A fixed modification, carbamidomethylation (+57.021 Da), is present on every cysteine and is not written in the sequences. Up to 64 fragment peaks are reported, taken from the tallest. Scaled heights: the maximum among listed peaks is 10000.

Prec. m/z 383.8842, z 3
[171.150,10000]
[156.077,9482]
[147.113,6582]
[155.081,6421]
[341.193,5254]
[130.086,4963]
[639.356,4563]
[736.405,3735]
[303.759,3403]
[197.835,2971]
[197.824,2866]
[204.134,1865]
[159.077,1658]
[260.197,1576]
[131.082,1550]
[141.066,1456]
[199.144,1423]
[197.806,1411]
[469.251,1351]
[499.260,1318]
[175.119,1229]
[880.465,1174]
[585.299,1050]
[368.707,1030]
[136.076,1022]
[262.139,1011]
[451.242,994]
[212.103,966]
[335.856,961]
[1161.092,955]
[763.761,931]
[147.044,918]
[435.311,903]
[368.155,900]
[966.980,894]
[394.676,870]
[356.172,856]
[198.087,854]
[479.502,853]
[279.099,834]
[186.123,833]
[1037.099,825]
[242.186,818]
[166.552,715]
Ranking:
* VVASGPGLQHGK - high, 99%
PTMs: none
Chemical formula: C50H84N16O15
Monoisotopic mass: 1148.6302 Da
Precursor mass error: +0.5 ppm
Explained intensity: 59%
Cleavages seen: 8 of 11
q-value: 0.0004
Source protein: Filamin B (FLNB, A0A5F5PVA4)
Organism: Equus caballus
Observed mass: 1148.631 Da
Order not shown by the fragments: S4-G5, G7-L8
What each peak is: y(1) +K = 147.113, y(2) +G = 204.134, y(3) +H = 341.193, y(4) +Q = 469.251, y(6) +GL = 639.356, y(7) +P = 736.405, y(7)^2+ = 368.707, y(9) +SG = 880.465, b(2) +VV = 199.144, y(1)-17 = 130.086, y(2)-18 = 186.123, y(4)-18 = 451.242, a(2) = 171.150, a(3) = 242.186, int(AS-28) = 131.082, int(AS-18) = 141.066, int(GP) = 155.081, int(AS) = 159.077, int(GPG) = 212.103

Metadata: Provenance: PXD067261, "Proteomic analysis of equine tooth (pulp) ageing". Sampled organism(s): Equus caballus. Label-free proteomics of horse cheek tooth dental pulp to characterise protein changes with ageing and dental disease. Teeth came from mature adult, old healthy and diseased (apical infection) horses, with old healthy teeth as age-matched controls for disease. Experimental condition: material: dental pulp of cheek tooth; extract: guanidine hydrochloride extract. Proteolytic enzyme: trypsin. What were the spectra measured on? Q Exactive HF.